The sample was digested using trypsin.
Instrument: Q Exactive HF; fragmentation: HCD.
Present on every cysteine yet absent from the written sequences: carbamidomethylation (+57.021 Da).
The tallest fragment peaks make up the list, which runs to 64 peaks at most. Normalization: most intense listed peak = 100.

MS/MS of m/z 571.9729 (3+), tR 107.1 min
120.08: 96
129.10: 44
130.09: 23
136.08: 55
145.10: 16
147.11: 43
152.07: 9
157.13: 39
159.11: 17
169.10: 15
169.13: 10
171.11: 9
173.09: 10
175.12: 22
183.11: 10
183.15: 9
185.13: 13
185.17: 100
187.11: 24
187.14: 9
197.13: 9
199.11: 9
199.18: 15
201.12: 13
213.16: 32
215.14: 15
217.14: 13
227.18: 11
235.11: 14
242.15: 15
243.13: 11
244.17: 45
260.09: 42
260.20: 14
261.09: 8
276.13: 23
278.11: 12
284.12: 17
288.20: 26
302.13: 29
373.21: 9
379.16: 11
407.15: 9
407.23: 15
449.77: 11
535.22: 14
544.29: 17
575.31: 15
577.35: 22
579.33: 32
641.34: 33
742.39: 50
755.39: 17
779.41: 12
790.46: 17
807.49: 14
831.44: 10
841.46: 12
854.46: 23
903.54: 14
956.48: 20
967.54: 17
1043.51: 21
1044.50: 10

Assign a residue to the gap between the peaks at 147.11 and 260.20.
Peak-to-peak difference 113.09; matches leucine or isoleucine (L/I), residue mass 113.08.

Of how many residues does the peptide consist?
The peptide has 15 residues.

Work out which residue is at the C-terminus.
Lysine, written K.

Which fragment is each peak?
imm(F) 120.08 | y1-18 129.10 | y1-17 130.09 | y1 147.11 | a2 185.17 | b2 213.16 | int(SGD) 260.09 | y2 260.20 | int(SGDF) 407.15 | y3 407.23 | y4 544.29 | y5-64 577.35 | y5 641.34 | y6 755.39 | y7 854.46 | y8-64 903.54 | y8 967.54

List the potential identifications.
{"VLSGDFQIVNPHM(+15.99)LK": "almost certain, 99%"}